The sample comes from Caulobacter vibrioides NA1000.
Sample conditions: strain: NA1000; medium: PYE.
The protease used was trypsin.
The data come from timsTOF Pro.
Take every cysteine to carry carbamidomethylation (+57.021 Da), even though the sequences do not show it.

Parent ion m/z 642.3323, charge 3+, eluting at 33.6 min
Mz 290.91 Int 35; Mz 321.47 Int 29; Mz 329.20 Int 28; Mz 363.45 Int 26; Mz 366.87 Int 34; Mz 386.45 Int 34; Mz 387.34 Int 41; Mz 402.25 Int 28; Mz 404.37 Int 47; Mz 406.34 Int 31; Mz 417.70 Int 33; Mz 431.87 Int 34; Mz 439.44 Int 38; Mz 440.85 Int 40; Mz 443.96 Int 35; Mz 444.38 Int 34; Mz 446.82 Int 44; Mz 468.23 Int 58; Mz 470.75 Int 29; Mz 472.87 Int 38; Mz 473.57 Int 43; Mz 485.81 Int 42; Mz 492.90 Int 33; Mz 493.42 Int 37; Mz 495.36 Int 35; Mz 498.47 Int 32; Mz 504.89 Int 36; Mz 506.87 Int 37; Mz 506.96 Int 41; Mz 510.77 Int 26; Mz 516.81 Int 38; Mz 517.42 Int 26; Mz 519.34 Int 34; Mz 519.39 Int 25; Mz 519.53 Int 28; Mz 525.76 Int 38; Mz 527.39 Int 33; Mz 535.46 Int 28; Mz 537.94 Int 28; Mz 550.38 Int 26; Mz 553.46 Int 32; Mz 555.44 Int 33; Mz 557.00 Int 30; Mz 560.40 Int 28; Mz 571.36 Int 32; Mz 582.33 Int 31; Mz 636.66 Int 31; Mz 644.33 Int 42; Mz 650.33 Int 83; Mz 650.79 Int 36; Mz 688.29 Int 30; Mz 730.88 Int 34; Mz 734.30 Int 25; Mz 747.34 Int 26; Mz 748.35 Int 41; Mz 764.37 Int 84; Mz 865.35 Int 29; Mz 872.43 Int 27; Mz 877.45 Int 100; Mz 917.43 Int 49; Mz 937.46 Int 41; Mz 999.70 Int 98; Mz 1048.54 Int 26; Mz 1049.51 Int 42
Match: ALDKDYQTILNYGTPGR
Conf.: 85%
Formula: C85H133N23O28
Mass error: +3.1 ppm
Matched intensity: 21%
Bonds covered: 6 of 16
Protein: Vitamin B12 receptor (CCNA_01826, A0A0H3C7I0)
Protein positions: 624-640
Specificity: one end was not made by the enzyme
Peaks accounted for: 329.20 is y3 | 417.70 is b7^2 | 468.23 is b8^2 | 636.66 is precursor-NH3^3 | 650.33 is y6 | 747.34 is y7-NH3 | 764.37 is y7 | 877.45 is y8 | 917.43 is b8-H2O | 1048.54 is b9